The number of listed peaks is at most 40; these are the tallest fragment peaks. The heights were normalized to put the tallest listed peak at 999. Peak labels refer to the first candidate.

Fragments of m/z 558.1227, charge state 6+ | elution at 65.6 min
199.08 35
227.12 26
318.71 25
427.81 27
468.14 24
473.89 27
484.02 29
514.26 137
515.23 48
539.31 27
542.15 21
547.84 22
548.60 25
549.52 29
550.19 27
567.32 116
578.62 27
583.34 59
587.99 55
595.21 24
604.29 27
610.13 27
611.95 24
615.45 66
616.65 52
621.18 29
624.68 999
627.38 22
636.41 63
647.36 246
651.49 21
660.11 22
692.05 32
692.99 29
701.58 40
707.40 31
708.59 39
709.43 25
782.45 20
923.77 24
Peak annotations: 539.31 y4 | 636.41 y5 +P | 707.40 y6 +A | 227.12 b2 +LL | 514.26 b5 +GDD | 515.23 b5 isotope
Possible identities:
* LLGDDPKEEEKLESHLQNLSTLM(ox)APTYKK (98%)
Chemical formula: C146H239N37O50S
Monoisotopic mass: 3342.7017 Da
Error: -2.7 ppm
Share of listed intensity explained: 13%
Bond coverage: 5 of 28
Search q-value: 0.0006
Protein match: Methylcytosine dioxygenase TET2 (TET2, Q6N021)
Measured neutral mass: 3342.693 Da
Order not fixed by the main ion series: G3-D5, P6-M23, T26-K29

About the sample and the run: Protease: trypsin. The peptide ions were fragmented by CID; the mass spectrometer was LTQ Orbitrap Elite. Fragments were measured at unit resolution, so match them within 0.5 m/z.